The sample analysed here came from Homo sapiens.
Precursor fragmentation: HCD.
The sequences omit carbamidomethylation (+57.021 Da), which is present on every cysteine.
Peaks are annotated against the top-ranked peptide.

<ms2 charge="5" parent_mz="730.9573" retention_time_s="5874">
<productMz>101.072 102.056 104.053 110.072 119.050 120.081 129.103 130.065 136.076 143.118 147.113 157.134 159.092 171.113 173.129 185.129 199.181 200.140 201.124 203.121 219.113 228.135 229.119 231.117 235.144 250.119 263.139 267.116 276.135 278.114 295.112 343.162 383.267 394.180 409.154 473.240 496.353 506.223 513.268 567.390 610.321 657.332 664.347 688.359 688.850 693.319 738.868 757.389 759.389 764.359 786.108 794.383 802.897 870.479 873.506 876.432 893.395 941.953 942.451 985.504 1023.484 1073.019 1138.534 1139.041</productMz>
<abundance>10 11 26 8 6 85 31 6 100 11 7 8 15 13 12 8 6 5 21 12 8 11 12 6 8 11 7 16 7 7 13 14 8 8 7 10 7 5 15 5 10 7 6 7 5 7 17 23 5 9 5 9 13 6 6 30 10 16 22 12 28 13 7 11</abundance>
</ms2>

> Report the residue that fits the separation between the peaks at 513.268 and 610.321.
Measured gap 97.053 versus residue mass 97.053: a match to proline (P).

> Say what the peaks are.
mz,ion
147.11,y1 +K
657.33,y12²⁺
738.87,y13²⁺ +Y
802.90,y14²⁺ +Q
876.43,y15²⁺ +F
941.95,y16²⁺ +M
1023.48,y17²⁺ +Y
1073.02,y18²⁺ +V
1138.53,y19²⁺ +M
171.11,b2 +VA
513.27,b5 +IND
610.32,b6 +P
757.39,b7 +F
870.48,b8 +I
985.50,b9 +D
129.10,y1-H2O
794.38,y14-NH3²⁺
143.12,a2
157.13,AI-CO internal
173.13,TV-CO internal
185.13,AI internal
200.14,IN-CO internal
201.12,TV internal
203.12,MV-CO internal
228.14,IN internal
229.12,ID internal
231.12,MV internal
235.14,VY-CO internal
250.12,NY-CO internal
263.14,VY internal
267.12,YM-CO internal
276.14,FQ internal
278.11,NY internal
295.11,YM internal
343.16,IND internal
394.18,YMV internal
409.15,NYM internal
473.24,DPFI internal
506.22,DLNY internal
101.07,immonium Q
104.05,immonium M
110.07,immonium H
120.08,immonium F
136.08,immonium Y
942.45,y16²⁺ M+1
1139.04,y19²⁺ M+1

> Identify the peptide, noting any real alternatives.
VAINDPFIDLNYMVYMFQYDSTHGKFHGTVK (99%)

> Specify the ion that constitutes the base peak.
The peak at m/z 136.076 is the ion immonium Y, which here means the immonium ion of tyrosine.